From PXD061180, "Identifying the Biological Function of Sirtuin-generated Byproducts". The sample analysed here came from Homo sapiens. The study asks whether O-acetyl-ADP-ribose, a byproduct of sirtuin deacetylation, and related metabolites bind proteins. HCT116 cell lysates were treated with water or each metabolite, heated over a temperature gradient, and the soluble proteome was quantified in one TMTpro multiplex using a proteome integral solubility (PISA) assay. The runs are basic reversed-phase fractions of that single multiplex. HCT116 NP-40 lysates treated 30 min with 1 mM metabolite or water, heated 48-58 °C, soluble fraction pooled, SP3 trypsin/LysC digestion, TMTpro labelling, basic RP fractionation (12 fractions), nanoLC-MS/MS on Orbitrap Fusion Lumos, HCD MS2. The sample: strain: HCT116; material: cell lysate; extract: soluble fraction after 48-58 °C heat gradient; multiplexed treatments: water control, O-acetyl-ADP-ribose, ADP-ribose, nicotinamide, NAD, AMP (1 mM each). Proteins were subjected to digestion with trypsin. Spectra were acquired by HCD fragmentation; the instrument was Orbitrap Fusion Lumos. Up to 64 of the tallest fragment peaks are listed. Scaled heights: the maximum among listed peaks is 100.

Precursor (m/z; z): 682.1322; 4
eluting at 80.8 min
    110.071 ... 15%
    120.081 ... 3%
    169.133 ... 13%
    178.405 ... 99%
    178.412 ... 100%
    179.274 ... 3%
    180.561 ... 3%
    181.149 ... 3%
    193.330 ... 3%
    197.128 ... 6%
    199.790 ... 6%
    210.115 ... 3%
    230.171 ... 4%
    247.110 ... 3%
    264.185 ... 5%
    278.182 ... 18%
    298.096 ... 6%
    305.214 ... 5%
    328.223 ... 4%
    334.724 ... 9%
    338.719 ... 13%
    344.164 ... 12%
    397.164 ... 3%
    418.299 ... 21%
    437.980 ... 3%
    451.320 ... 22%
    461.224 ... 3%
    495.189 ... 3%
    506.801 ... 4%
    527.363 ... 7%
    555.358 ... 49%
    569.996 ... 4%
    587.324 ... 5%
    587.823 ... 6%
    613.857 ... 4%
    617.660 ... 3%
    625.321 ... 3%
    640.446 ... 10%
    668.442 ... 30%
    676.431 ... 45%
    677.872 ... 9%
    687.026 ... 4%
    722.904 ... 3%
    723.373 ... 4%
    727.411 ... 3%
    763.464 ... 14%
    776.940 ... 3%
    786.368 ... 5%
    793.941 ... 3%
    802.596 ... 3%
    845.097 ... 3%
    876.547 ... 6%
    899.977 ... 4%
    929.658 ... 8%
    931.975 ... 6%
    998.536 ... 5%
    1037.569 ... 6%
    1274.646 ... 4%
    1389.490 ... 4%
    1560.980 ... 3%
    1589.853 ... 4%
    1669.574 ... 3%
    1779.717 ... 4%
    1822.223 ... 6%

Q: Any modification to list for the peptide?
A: Yes, it bears a TMTpro tag on the N-terminus, oxidation on M6, carbamidomethylation on C13 and a TMTpro tag on K18.

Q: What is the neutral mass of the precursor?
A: 2724.500 Da, i.e. (m/z − 1.00728) × 4.

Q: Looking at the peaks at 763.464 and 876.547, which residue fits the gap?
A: The gap amounts to 113.083; the matching residue is leucine or isoleucine (L/I) at residue mass 113.084.

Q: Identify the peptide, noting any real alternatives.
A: {"(+304.21)-LHIPVM(+15.99)VDEVVHC(+57.02)LSPQK(+304.21)": "99%"}

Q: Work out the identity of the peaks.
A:
555.358  b2+
676.431  y3+
668.442  b3+
451.320  y1+
418.299  b1+
278.182  b2++
110.071  imm. H
763.464  y4+
338.719  y3++
169.133  int PV-CO
344.164  int PVM(+15.99)
640.446  a3+
677.872  b9++
334.724  b3++
527.363  a2+
197.128  int PV
587.823  y7++ isotope
876.547  y5+
298.096  int HC(+57.02)
587.324  y7++
305.214  tag ion
727.411  b10++
776.940  b11++
247.110  int VM(+15.99)
397.164  int VHC(+57.02)